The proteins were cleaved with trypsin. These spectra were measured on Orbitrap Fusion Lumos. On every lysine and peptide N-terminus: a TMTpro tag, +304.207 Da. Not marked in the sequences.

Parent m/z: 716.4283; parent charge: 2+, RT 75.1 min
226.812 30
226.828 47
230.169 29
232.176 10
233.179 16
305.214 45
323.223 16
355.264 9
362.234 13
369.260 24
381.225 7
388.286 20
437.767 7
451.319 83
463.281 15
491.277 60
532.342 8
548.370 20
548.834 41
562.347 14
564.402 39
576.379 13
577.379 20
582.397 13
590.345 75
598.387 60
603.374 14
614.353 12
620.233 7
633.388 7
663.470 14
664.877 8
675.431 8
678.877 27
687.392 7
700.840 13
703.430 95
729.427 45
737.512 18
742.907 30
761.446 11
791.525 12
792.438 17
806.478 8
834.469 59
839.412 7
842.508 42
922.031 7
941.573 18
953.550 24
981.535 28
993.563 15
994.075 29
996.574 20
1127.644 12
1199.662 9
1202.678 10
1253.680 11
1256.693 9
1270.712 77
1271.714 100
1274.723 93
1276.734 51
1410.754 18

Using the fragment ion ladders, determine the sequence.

With m/z 716.4283 and charge 2+, the precursor has a neutral mass of 1430.842 Da.

Beginning at water plus a proton (19.018), read the y ions from the C-terminus:
y1 451.319: +432.301 = K(+304.21)
y2 598.387: +147.068 = F
y3 729.427: +131.040 = M
y4 842.508: +113.081 = L/I
y5 941.573: +99.065 = V
From the last y ion to the intact peptide (MH+): 490.28 = a mass that would fit W, or A + D, or E + G, after taking off the terminal +304.21

Starting from a proton (1.007), the b series reads from the N-terminus:
b1 362.234: +361.227 = G with the terminal +304.21
b2 491.277: +129.043 = E
b3 590.345: +99.068 = V
b4 703.430: +113.085 = L/I
b5 834.469: +131.039 = M
b6 981.535: +147.066 = F
From the last b ion to the whole peptide (MH+ - H2O): 432.30 = K(+304.21)

The peptide assignment is GEVLMFK, for which the calculated mass is 1430.845 Da. Caveat: nothing in these steps tells L from I.

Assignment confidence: 0.99
Interpreted peaks: 451.319 y1+, 598.387 y2+, 729.427 y3+, 842.508 y4+, 941.573 y5+, 362.234 b1+, 491.277 b2+, 590.345 b3+, 703.430 b4+, 834.469 b5+, 981.535 b6+, 463.281 a2+, 562.347 a3+, 675.431 a4+, 806.478 a5+, 305.214 whole tag